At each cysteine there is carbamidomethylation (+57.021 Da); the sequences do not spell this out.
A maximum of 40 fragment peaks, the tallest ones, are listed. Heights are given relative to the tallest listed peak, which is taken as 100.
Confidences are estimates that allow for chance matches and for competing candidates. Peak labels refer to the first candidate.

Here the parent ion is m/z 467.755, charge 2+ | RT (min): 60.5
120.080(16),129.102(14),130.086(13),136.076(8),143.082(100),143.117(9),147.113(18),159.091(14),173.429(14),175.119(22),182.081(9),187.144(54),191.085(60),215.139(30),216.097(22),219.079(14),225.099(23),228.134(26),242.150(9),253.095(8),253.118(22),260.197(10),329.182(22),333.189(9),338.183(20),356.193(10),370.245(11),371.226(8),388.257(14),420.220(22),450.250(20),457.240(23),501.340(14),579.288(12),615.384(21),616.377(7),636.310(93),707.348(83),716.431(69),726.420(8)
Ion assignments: {"129.102": "y1-H2O", "130.086": "y1-NH3", "147.113": "y1", "191.085": "a2", "219.079": "b2", "260.197": "y2", "329.182": "TNL internal", "356.193": "NLQ internal", "370.245": "y3-H2O", "371.226": "y3-NH3", "388.257": "y3", "457.240": "TNLQ internal", "501.340": "y4", "615.384": "y5", "716.431": "y6"}
Leading candidate: SMTNLQIK (confidence 99%)
Elemental formula: C39H71N11O13S | Matched intensity: 33% | Protein match: ATP-dependent RNA helicase DDX19A (DDX19A, Q9NUU7) | Residues: 19-26 | Organism: Homo sapiens

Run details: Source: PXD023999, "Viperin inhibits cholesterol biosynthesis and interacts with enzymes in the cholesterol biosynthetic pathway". The sample was prepared from Homo sapiens. Proteins were subjected to digestion with trypsin. Tandem mass spectra were obtained on Orbitrap Fusion by means of HCD fragmentation.